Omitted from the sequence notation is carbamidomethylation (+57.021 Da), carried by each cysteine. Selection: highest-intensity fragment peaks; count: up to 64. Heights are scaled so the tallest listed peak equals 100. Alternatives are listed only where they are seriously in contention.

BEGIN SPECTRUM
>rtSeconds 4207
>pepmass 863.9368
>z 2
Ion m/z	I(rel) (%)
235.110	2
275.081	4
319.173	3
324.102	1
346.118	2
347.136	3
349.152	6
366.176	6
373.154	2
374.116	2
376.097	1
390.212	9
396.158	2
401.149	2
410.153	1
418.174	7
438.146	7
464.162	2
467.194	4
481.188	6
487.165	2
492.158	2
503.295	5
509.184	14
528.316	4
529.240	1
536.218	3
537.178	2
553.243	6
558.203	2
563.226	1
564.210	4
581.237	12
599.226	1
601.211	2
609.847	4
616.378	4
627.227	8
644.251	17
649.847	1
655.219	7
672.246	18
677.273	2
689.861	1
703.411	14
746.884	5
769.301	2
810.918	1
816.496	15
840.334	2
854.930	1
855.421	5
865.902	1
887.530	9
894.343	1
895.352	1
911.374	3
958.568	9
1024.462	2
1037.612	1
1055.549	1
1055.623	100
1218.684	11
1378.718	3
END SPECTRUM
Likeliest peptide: YANCYPAALSLIASGR [high, 99%]
PTMs: only the fixed ones | Calculated mass: 1725.8508 Da | Share of listed intensity explained: 79% | Bonds covered: 12 of 15 | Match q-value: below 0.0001
Annotated peaks: 319.173 y3, 390.212 y4, 503.295 y5, 616.378 y6, 703.411 y7, 816.496 y8, 887.530 y9, 958.568 y10, 1055.623 y11, 528.316 y11++, 1218.684 y12, 609.847 y12++, 1378.718 y13, 689.861 y13++, 746.884 y14++, 235.110 b2, 349.152 b3, 509.184 b4, 672.246 b5, 769.301 b6, 840.334 b7, 911.374 b8, 1024.462 b9, 1037.612 y11-H2O, 492.158 b4-NH3, 655.219 b5-NH3, 894.343 b8-NH3, 481.188 a4, 644.251 a5, 854.930 p-H2O++, 855.421 p-NH3++, 275.081 internal-NC, 324.102 internal-CY, 346.118 internal-ANC, 438.146 internal-NCY, 895.352 b8-NH3 isotope

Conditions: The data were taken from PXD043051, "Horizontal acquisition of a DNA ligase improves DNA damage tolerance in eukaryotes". Species sampled: Adineta vaga. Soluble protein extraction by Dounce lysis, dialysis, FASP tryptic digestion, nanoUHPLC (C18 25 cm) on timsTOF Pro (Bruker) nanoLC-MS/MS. The sample: material: whole animal soluble protein extract. The digesting enzyme was trypsin. Acquisition was done on timsTOF Pro.